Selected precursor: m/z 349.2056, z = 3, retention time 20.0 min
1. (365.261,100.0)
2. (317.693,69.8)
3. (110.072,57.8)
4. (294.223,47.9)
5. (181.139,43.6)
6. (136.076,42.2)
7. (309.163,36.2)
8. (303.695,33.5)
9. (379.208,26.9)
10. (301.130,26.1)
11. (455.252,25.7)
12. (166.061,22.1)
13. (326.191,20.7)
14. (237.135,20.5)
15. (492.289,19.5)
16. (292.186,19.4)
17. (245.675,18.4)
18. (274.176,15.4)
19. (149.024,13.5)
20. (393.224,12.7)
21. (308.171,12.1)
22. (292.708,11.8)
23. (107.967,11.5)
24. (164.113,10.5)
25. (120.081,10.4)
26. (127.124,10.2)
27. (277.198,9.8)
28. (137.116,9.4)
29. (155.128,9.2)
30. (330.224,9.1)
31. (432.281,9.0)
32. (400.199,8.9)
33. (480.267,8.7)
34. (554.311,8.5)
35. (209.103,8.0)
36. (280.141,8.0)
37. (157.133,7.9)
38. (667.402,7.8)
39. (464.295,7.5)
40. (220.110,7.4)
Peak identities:
110.072  imm. H
136.076  imm. Y
137.116  y1-H2O
155.128  y1
237.135  b2
274.176  y2-H2O
280.141  internal HAA
292.186  y2
308.171  b3
379.208  b4
393.224  internal HAAL
400.199  internal VYH
455.252  y3
464.295  a5
492.289  b5
554.311  y4
667.402  y5
Proposed sequence: VHAALVYHK[Label:13C(6)15N(2)]
P(correct): 99%
Also possible: -
Modified residues: a heavy SILAC label on K9; Elemental formula: C43[13C]6H76N12[15N]2O11; Calculated mass: 1044.5960 Da; Precursor mass error: -1.0 ppm; Share of listed intensity explained: 36%; From protein: Nuclear inhibitor of protein phosphatase 1 (PPP1R8, Q12972); Residues: 70-78; Protein's organism: Homo sapiens; Residues the ladder does not order: V1-H2

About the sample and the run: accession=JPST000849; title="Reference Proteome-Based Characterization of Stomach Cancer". The sample was sourced from Homo sapiens. Sample conditions: strain: SNU-1; material: cells; health: stomach cancer; fraction: fraction 7. Digestion protease: trypsin. Instrument: Q Exactive, HCD.